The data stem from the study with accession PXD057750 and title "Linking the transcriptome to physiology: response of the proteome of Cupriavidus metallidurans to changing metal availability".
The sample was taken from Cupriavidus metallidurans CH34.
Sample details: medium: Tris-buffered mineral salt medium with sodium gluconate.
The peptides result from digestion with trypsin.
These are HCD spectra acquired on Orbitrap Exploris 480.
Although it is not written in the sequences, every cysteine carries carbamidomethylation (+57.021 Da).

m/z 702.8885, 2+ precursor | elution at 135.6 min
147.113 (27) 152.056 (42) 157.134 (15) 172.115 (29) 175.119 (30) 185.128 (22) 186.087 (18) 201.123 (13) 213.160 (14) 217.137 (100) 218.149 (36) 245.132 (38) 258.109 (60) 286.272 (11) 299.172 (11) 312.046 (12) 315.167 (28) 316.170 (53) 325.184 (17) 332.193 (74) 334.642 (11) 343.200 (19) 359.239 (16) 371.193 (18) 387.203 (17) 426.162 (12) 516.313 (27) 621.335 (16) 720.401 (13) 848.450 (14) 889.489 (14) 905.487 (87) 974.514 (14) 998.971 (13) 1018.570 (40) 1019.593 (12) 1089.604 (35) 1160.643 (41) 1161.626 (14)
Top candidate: MIAALGQVFDLAR - very strong
Molecular formula: C63H105N17O17S
Theoretical neutral mass: 1403.7595 Da
Error: +2.1 ppm
Cleavages seen: 9 of 12
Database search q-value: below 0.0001
Protein match: Uncharacterized protein (Rmet_5600, Q1LBL7)
Protein positions: 17-29
Species: Cupriavidus metallidurans
Neutral mass: 1403.762 Da
Peak labels: a2 217.137, y8 905.487, b3 316.170, y11 1160.643, y9 1018.570, b2 245.132, y10 1089.604, y1 175.119, int. IA 185.128, int. GQ 186.087, b4 387.203, y5 621.335, y3 359.239, int. IA-CO 157.134, y7 848.450, y6 720.401, int. LGQ 299.172